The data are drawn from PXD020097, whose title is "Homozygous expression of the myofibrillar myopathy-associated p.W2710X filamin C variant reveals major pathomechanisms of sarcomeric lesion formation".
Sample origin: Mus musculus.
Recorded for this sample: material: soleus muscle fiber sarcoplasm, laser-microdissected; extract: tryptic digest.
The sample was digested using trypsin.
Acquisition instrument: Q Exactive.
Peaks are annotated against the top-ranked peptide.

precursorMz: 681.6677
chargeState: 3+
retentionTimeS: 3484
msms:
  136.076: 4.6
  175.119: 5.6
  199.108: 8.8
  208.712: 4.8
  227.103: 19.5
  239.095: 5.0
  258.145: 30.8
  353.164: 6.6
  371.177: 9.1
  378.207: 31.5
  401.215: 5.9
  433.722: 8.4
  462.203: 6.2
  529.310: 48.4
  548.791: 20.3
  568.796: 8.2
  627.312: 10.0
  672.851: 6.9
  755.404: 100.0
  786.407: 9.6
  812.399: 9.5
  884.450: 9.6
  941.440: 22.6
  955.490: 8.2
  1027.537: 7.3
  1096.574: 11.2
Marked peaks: 529.310: y4, 755.404: y6, 378.207: y6 2+, 884.450: y7, 955.490: y8, 371.177: b3, 812.399: b7, 941.440: b8, 433.722: y7-H2O 2+, 353.164: b3-H2O, 199.108: internal EP-CO, 227.103: internal EP
First choice: C(pyrocam)KVNVEVEFAEPEPERK
Estimated probability: 40%
Could also be: none in contention
Measured neutral mass: 2041.981 Da